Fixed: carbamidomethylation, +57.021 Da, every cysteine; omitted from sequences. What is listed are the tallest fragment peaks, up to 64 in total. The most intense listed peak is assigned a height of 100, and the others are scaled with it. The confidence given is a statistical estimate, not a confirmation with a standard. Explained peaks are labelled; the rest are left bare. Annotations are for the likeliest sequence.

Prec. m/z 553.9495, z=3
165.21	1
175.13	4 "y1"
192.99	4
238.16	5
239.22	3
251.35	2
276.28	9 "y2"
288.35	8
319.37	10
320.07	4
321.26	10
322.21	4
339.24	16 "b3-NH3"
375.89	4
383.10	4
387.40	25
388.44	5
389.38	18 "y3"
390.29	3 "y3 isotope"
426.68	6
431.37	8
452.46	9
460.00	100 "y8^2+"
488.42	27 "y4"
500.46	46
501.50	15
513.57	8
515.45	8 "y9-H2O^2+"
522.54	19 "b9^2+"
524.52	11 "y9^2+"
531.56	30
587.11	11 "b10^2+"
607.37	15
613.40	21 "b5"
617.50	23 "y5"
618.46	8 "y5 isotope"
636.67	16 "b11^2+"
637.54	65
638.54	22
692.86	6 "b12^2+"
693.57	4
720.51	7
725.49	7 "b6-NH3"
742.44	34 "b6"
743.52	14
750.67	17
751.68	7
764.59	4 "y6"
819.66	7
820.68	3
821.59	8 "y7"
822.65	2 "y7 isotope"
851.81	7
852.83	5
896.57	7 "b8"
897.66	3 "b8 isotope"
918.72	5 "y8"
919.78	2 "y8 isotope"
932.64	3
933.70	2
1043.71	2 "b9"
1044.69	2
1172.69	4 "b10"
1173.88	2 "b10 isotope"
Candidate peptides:
1) INQQEEPGFEVITR, very high, 99%
Modified residues: none; Chemical formula: C72H114N20O25; Species: Homo sapiens; Residues the ladder does not order: I1-E5

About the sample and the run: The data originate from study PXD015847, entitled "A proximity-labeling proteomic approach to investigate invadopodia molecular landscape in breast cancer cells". The sample was obtained from Homo sapiens. Conditions of this sample: strain: MDA-MB-231; material: cells; extract: avidin pulldown of biotinylated proteins. The protein sample was treated with trypsin for digestion. Acquisition instrument: LTQ Orbitrap Velos. MS2 resolution: low (0.5 m/z tolerance).